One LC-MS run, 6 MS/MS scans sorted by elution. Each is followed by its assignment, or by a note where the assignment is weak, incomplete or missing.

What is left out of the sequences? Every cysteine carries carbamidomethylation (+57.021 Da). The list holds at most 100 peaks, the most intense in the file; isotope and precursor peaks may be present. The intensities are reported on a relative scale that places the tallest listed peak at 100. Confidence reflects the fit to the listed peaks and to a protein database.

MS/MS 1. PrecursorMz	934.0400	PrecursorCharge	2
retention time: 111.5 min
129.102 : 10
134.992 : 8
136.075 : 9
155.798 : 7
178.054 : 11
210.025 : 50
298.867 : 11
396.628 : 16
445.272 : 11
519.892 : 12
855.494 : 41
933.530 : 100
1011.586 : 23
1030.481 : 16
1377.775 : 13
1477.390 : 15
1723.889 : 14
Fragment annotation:
- y4, 445.272
- y8, 855.494
- b9, 1011.586
- y1-H2O, 129.102
Best candidate: KISQVQDIVPALELANK as its M+1 isotope [weak, 60%]; else something else [weak, 40%]
Neutral mass: 1866.065 Da (M+1 peak)

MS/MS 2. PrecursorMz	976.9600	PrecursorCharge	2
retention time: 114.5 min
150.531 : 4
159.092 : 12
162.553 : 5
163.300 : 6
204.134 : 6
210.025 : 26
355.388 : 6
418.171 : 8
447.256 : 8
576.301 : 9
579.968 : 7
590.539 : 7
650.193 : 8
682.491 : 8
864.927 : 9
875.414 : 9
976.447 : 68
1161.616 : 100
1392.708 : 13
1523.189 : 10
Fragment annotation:
- y2, 204.134
- y4, 447.256
- y5, 576.301
- y10, 1161.616
- y15 2+, 875.414
- precursor 2+, 976.447
- imm(W), 159.092
Best candidate: SDGWDTEPFELVEKDGK as its M+1 isotope [strong, 90%]
Intensity explained: 65% | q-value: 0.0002 | Neutral mass: 1951.905 Da (M+1 peak)

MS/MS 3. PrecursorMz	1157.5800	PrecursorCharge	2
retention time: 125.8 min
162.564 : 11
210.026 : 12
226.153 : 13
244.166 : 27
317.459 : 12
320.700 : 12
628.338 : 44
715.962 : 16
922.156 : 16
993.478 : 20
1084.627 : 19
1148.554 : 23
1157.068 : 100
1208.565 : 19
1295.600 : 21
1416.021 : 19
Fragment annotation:
- y6, 628.338
- y9, 993.478
- y12, 1208.565
- y13, 1295.600
- precursor-NH3 2+, 1148.554
Best candidate: KDLYANTVLSGGTSMFPGIADR as its M+1 isotope [weak, 50%]; else KDLYAN[Deamidated]TVLSGGTSMFPGIADR [very weak, 10%]; else something else [weak, 40%]
Either deamidation, or the instrument picked a heavier isotope.
Neutral mass: 2313.145 Da (M+1 peak)

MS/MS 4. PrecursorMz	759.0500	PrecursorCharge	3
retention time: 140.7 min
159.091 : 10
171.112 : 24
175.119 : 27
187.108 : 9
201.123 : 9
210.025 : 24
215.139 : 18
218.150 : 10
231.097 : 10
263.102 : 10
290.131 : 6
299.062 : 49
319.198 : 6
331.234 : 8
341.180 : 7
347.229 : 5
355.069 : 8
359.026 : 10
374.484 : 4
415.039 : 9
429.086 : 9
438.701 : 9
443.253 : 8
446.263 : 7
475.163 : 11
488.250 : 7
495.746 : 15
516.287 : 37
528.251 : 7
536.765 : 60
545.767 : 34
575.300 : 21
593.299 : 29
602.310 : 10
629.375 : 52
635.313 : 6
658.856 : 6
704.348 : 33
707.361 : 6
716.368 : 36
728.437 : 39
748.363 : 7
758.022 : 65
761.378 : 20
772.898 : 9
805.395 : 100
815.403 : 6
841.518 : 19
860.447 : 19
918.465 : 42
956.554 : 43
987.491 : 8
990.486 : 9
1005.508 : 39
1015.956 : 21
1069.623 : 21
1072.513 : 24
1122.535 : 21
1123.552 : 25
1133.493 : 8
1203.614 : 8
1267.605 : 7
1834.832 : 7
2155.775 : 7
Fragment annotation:
- y2, 218.150
- y3, 331.234
- y4, 446.263
- y5, 575.300
- y6, 704.348
- y7, 805.395
- y8, 918.465
- y9, 1005.508
- y11, 1267.605
- b6, 761.378
- b7, 860.447
- b9, 1122.535
- b10 2+, 635.313
- y2-NH3, 201.123
- y9-H2O, 987.491
- y13-H2O 2+, 748.363
- y18-NH3 2+, 1072.513
- b8-NH3, 990.486
- b8-NH3 2+, 495.746
- int TEED, 475.163
Best candidate: IKENFEVFDFSLTEEDIAK as its M+1 isotope [very strong, 99%]
Intensity explained: 33% | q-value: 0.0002 | Neutral mass: 2274.128 Da (M+1 peak)

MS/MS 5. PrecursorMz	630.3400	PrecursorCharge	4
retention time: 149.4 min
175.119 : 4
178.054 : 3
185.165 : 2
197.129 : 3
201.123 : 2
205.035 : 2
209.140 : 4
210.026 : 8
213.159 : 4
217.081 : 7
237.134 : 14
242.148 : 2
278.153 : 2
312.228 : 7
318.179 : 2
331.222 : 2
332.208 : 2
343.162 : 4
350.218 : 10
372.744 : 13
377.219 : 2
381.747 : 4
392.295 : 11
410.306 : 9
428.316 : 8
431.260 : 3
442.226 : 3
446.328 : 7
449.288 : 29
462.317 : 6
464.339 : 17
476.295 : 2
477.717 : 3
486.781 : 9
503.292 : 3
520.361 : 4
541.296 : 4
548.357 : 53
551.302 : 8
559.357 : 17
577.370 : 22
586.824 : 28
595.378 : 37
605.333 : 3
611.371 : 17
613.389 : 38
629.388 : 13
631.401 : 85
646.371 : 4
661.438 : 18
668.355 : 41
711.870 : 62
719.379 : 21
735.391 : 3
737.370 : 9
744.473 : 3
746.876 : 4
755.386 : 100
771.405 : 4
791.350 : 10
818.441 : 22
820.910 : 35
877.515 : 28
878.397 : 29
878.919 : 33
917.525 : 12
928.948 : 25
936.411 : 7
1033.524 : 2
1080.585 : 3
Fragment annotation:
- y1, 175.119
- y5, 503.292
- y9 2+, 486.781
- y10 2+, 551.302
- y11 2+, 586.824
- y12 2+, 668.355
- y13 2+, 711.870
- y14 2+, 755.386
- y15 2+, 820.910
- y17 2+, 928.948
- b2, 237.134
- b3, 350.218
- b4, 449.288
- b5, 548.357
- b6, 661.438
- b6 2+, 331.222
- b7 2+, 381.747
- b8, 877.515
- y7-NH3, 771.405
- y14-NH3 2+, 746.876
- b3-H2O, 332.208
- b7-H2O, 744.473
- b7-H2O 2+, 372.744
- a2, 209.140
- a5, 520.361
- int VL-CO, 185.165
- int VL, 213.159
- int TD, 217.081
- int VLV, 312.228
Best candidate: HVLVVLTDMSSYAEALREVSAAR as its M+1 isotope [very strong, 99%]
Intensity explained: 52% | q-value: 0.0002 | Neutral mass: 2517.331 Da (M+1 peak)

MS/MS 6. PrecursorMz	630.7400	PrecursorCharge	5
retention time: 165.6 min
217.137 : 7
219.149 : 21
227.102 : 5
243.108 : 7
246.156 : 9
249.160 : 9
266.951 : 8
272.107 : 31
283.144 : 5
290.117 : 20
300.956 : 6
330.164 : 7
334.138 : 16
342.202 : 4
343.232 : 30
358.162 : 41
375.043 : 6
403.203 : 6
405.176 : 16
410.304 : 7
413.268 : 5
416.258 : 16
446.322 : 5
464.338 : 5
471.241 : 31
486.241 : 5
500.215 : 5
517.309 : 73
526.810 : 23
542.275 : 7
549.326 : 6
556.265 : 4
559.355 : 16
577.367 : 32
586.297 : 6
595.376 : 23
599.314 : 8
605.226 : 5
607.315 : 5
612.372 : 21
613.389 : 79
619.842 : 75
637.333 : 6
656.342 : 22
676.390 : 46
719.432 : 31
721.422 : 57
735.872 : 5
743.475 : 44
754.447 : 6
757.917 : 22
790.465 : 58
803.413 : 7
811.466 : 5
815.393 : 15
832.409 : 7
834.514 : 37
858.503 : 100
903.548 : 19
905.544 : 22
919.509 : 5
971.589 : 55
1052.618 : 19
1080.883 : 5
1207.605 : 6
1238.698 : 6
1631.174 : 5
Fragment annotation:
- y3, 343.232
- y6, 721.422
- y7, 834.514
- y8, 905.544
- y9, 1052.618
- y9 2+, 526.810
- y11, 1238.698
- y11 2+, 619.842
- y12 2+, 676.390
- y13 2+, 757.917
- b7, 832.409
- b4-H2O, 471.241
- b7-NH3, 815.393
- b13-NH3 2+, 735.872
- a2, 219.149
- int GEF, 334.138
- int GEFA, 405.176
- int KPEM, 486.241
Best candidate: VFNQTEIKPEMIGFYLGEFAISYKPVK as its M+1 isotope [strong, 85%]; else something else [very weak, 15%]
Intensity explained: 34% | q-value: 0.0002 | Neutral mass: 3148.664 Da (M+1 peak)

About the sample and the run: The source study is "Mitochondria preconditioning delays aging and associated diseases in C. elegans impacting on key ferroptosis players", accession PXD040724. The sample was obtained from Caenorhabditis elegans. Sample conditions: material: whole worms; extract: tryptic digest of worm lysate. Proteins were proteolysed with trypsin. Tandem mass spectra were obtained on Q Exactive.